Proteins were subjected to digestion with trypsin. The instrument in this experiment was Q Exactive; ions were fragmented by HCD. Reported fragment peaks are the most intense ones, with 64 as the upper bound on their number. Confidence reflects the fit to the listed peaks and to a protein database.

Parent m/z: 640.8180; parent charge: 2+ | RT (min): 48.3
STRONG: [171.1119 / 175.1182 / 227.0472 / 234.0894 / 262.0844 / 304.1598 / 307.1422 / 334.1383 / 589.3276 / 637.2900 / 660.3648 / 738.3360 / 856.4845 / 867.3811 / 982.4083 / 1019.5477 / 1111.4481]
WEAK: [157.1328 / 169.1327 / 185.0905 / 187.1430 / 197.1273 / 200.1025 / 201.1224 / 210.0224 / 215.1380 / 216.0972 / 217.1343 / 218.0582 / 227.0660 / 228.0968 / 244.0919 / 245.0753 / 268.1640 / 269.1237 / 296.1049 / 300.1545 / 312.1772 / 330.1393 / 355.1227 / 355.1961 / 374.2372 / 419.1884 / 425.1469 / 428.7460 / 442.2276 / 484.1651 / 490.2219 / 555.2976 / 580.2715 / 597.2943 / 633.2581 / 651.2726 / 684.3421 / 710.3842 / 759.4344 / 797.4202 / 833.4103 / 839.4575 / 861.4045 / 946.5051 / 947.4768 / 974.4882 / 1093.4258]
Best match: TC(cam)YPVASQNLK
Match confidence: 0.99
PTMs: carbamidomethylation on C2 | Chemical formula: C55H89N15O18S | Calculated monoisotopic mass: 1279.6231 Da | Error: -1.3 ppm | Intensity explained: 39% | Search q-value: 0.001 | Stretches of unproven order: T1-C2, S7-Q8, N9-K11
Assigned peaks: y8 at 856.48 | b2 at 262.08 | y6 at 660.36 | y9 at 1019.55 | a2 at 234.09 | y5 at 589.33 | y7 at 759.43 | y3 at 374.24 | b3 at 425.15 | y8-NH3 at 839.46 | internal-PVASQN at 597.29 | internal-PVA at 268.16 | y8++ at 428.75 | internal-SQN at 330.14 | internal-PVAS at 355.20